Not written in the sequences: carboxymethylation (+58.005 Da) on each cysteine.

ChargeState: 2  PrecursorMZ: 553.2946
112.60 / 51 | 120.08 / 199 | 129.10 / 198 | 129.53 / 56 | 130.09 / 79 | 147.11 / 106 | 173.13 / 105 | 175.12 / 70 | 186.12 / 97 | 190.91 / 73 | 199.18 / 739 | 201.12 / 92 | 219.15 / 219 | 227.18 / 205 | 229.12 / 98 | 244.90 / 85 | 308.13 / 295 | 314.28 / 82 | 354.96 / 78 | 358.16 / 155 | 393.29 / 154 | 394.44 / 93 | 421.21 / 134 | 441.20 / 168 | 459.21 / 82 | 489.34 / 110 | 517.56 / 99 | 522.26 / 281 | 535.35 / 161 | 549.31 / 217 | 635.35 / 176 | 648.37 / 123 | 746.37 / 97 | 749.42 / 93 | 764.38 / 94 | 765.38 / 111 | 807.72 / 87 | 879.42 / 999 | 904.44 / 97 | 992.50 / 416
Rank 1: ILDELTLCK, 99%
Modifications: only the fixed ones
Calculated monoisotopic mass: 1104.5737 Da
Error: +0.9 ppm
Intensity explained: 62%
Cleavages seen: 8 of 8
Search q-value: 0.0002
Observed mass: 1104.575 Da
Residues whose order the peaks leave open: none
What each peak is: 129.10 -> y1-H2O; 130.09 -> y1-NH3; 147.11 -> y1; 199.18 -> a2; 201.12 -> int LD-CO; 227.18 -> b2; 229.12 -> int LD; 308.13 -> y2; 358.16 -> int LDE; 421.21 -> y3; 459.21 -> int DELT; 522.26 -> y4; 635.35 -> y5; 746.37 -> y6-H2O; 764.38 -> y6; 879.42 -> y7; 992.50 -> y8

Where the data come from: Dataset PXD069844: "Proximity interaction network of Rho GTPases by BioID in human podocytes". Sample source (organism): Homo sapiens. Doxycycline-induced BirA-Rho GTPase, 50 uM biotin 16 h, RIPA lysis, streptavidin pulldown, gel stacking band, trypsin digestion, nanoLC 3 h gradient, Orbitrap Fusion HCD, Mascot search. Peptides were generated by digestion with trypsin. Spectra from Orbitrap Fusion.